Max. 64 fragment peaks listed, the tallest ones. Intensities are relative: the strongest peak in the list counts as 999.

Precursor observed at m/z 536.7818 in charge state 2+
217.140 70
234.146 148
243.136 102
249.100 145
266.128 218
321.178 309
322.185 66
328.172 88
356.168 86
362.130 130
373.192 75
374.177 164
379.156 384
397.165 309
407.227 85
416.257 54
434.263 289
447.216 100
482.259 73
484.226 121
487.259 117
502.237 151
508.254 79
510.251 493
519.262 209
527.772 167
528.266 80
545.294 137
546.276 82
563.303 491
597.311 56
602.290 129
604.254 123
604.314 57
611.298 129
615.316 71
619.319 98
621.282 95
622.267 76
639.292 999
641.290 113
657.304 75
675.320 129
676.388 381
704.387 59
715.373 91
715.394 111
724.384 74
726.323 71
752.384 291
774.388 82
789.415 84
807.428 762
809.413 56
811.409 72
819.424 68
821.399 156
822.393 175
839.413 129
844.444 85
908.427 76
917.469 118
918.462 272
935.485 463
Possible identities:
#1 HQMIELSSK: secure, 99%
PTMs: none | Formula: C45H77N13O15S | Calculated monoisotopic mass: 1071.5383 Da | Matched intensity: 76% | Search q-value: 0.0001 | Protein: Heat shock 70 kDa protein 12A (HSPA12A, O43301) | Location: 252-260
Peak labels: y2 (234.15) | int IE (243.14) | b2-NH3 (249.10) | b2 (266.13) | y3 (321.18) | int QMI (373.19) | int MIE (374.18) | b3-H2O (379.16) | b3 (397.17) | y4-H2O (416.26) | y4 (434.26) | a4 (482.26) | int MIEL (487.26) | int QMIE (502.24) | b4 (510.25) | precursor-H2O++ (527.77) | precursor-NH3++ (528.27) | y5-H2O (545.29) | y5-NH3 (546.28) | y5 (563.30) | a5 (611.30) | b5-H2O (621.28) | b5-NH3 (622.27) | b5 (639.29) | y6 (676.39) | a6 (724.38) | b6 (752.38) | y7-H2O (789.42) | y7 (807.43) | b7-H2O (821.40) | b7-NH3 (822.39) | b7 (839.41) | b8-H2O (908.43) | y8-H2O (917.47) | y8-NH3 (918.46) | y8 (935.49)

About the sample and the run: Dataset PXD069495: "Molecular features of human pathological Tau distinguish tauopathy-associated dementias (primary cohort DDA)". Taxonomy: Homo sapiens. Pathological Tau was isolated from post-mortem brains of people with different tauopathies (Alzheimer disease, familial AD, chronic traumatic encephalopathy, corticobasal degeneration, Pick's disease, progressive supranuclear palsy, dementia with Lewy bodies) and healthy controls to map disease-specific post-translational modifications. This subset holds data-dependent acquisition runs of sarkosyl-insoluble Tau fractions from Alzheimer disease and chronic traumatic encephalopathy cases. Experimental condition: material: cerebral cortex; clinical group: Alzheimer disease; extract: sarkosyl-insoluble fraction. Proteolytic enzyme: trypsin. MS/MS acquired on timsTOF Pro.